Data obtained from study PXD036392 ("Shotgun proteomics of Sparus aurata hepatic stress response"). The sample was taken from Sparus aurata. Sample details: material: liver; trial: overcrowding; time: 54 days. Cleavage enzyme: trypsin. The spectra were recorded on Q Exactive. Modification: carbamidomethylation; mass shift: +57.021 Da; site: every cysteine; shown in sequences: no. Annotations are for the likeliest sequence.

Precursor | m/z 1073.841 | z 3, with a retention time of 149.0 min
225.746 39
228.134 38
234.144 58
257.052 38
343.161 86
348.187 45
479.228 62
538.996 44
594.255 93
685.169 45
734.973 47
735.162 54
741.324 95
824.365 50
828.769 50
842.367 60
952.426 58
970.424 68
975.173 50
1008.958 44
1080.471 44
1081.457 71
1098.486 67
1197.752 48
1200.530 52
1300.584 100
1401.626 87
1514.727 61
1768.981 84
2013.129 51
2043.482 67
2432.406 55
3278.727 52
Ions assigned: 234.144 = y2, 348.187 = y3, 479.228 = y4, 594.255 = y5, 741.324 = y6, 842.367 = y7, 970.424 = y8, 1098.486 = y9, 1300.584 = y11, 1401.626 = y12, 1514.727 = y13, 228.134 = b2, 343.161 = b3, 824.365 = y7-H2O, 952.426 = y8-H2O, 1080.471 = y9-H2O, 1081.457 = y9-NH3
Sequences that fit: {"VQDFSLWENTGLSDILTTTQQTFDMNSK": "probable"}
Mods: none
Monoisotopic mass: 3218.5078 Da
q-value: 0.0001
Measured neutral mass: 3218.501 Da
Order not fixed by the main ion series: V1-Q2, F4-I15, S27-K28